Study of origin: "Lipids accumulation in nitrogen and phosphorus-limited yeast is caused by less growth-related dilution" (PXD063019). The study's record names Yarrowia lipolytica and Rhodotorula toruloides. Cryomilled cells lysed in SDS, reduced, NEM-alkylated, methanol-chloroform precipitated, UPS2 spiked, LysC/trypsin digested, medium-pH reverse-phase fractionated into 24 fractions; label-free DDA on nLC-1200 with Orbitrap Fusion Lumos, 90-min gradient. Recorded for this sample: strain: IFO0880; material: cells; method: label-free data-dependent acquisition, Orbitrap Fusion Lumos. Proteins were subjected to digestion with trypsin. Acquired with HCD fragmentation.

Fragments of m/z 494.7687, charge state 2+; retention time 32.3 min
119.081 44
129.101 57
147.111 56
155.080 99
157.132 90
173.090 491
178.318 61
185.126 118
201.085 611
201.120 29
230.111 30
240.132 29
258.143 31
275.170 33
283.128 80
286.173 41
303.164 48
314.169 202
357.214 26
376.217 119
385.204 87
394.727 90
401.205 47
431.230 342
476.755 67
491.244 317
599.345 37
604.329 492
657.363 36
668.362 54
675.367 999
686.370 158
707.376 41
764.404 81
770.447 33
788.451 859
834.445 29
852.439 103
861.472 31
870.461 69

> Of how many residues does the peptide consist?
Peptide length = 9 residues.

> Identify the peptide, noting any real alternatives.
AEIAIDTQK 99%

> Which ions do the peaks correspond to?
y1-H2O+ = 129.101; y1+ = 147.111; int. IA-CO = 157.132; a2+ = 173.090; int. IA = 185.126; b2+ = 201.085; int. TQ = 230.111; y2-NH3+ = 258.143; y2+ = 275.170; a3+ = 286.173; b3+ = 314.169; y3+ = 376.217; b4+ = 385.204; y7++ = 394.727; y4+ = 491.244; y5+ = 604.329; y6-H2O+ = 657.363; y6+ = 675.367; y7-H2O+ = 770.447; y7+ = 788.451

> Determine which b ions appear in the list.
b2, b3 and b4.

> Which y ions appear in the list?
y1, y2, y3, y4, y5, y6 and y7.